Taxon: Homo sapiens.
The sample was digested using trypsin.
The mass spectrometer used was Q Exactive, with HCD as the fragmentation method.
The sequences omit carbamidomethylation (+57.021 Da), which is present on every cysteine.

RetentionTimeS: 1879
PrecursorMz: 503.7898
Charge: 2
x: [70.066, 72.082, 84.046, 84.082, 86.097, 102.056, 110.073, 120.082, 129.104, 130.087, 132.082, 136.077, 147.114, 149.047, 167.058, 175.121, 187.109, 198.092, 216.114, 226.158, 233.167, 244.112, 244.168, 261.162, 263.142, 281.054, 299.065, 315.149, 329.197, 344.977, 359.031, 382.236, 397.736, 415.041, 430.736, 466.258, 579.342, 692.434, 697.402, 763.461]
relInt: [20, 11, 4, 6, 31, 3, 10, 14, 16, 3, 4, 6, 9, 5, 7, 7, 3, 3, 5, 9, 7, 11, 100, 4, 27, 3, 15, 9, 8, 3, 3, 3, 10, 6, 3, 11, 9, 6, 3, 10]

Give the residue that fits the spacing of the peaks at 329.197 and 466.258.
Observed difference: 137.061. Matching residue: histidine (H). Residue mass: 137.059.

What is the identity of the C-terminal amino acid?
Arginine (R).

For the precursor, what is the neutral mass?
First m/z − 1.00728, then × 2: 1005.565 Da.

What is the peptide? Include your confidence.
  GWALLHPGR [99%]

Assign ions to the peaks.
70.07,imm(P)
86.10,imm(L/I)
110.07,imm(H)
175.12,y1
216.11,a2
244.11,b2
315.15,b3
329.20,y3
382.24,y7²⁺
466.26,y4
579.34,y5
692.43,y6
763.46,y7

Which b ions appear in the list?
b2 and b3.

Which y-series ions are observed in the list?
y1, y3, y4, y5, y6 and y7.

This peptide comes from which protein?
Multifunctional procollagen lysine hydroxylase and glycosyltransferase LH3 (PLOD3, O60568), residues 706 to 714.